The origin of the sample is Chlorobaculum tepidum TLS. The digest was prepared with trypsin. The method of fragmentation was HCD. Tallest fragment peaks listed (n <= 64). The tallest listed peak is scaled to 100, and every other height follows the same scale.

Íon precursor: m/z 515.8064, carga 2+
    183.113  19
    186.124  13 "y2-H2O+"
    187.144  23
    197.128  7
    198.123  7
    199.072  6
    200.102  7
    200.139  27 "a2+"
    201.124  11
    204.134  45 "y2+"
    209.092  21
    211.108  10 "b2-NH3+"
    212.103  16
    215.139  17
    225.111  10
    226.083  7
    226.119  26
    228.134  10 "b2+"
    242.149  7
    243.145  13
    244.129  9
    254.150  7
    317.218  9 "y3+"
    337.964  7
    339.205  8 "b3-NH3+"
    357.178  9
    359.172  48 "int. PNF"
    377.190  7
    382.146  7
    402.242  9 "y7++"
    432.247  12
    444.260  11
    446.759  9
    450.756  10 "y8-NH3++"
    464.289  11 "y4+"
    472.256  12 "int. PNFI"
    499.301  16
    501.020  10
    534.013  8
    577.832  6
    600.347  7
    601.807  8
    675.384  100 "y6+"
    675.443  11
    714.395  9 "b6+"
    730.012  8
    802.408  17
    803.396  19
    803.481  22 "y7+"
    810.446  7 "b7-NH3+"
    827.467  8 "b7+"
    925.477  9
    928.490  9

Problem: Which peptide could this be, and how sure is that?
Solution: LNKPNFIGK
ID confidence: very high